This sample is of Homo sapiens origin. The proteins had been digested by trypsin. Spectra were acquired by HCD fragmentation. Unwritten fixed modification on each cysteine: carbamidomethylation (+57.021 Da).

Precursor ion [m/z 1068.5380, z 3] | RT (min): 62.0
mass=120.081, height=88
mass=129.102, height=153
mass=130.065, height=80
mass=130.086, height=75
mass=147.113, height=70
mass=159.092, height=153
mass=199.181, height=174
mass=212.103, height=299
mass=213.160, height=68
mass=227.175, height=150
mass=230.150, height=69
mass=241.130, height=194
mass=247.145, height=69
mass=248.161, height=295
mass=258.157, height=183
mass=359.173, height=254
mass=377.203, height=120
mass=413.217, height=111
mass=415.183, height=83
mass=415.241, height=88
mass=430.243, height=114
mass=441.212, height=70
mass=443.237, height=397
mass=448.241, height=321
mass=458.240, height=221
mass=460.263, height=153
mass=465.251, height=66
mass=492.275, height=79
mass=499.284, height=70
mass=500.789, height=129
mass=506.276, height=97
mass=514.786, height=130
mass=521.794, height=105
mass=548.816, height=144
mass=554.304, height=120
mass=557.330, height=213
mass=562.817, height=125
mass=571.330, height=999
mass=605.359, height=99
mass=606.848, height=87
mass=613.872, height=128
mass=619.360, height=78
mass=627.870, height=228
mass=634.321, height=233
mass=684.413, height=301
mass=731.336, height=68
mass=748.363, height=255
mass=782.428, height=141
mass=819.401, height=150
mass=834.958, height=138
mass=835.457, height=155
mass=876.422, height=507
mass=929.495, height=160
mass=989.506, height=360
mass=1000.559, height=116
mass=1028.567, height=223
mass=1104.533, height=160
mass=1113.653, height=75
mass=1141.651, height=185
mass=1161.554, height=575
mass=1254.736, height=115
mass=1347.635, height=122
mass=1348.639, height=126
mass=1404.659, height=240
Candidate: TRGQKPNFVIILADDMGWGDLGANWAETK (99%)
Modified residues: none
Theoretical neutral mass: 3202.5870 Da
Explained intensity: 85%
Backbone bonds with an ion: 23 of 28
Organism: Homo sapiens
Peak assignments:
b5: 571.33
y11: 1161.55
y8: 876.42
b4: 443.24
y9: 989.51
y4: 448.24
b12++: 684.41
int. PN: 212.10
y2: 248.16
y6: 748.36
int. PNF: 359.17
y13: 1404.66
y5: 634.32
b11++: 627.87
b9: 1028.57
int. PNFV: 458.24
b2-NH3: 241.13
b10: 1141.65
b2: 258.16
int. II-CO: 199.18
b8: 929.50
y10: 1104.53
b15++ 13C: 835.46
imm(W): 159.09
y1-H2O: 129.10
int. II: 227.18
y7: 819.40
b7: 782.43
b15++: 834.96
b9++: 514.79
y12 13C: 1348.64
b10-NH3++: 562.82
y12: 1347.64
b5-NH3: 554.30
y3: 377.20
b11: 1254.74
b9-NH3++: 506.28
a4: 415.24
imm(F): 120.08
int. LADD: 415.18
b11-NH3++: 619.36
a10: 1113.65
y1-NH3: 130.09
y1: 147.11
int. FV: 247.15
y2-H2O: 230.15
int. VI: 213.16
y6-NH3: 731.34
b8++: 465.25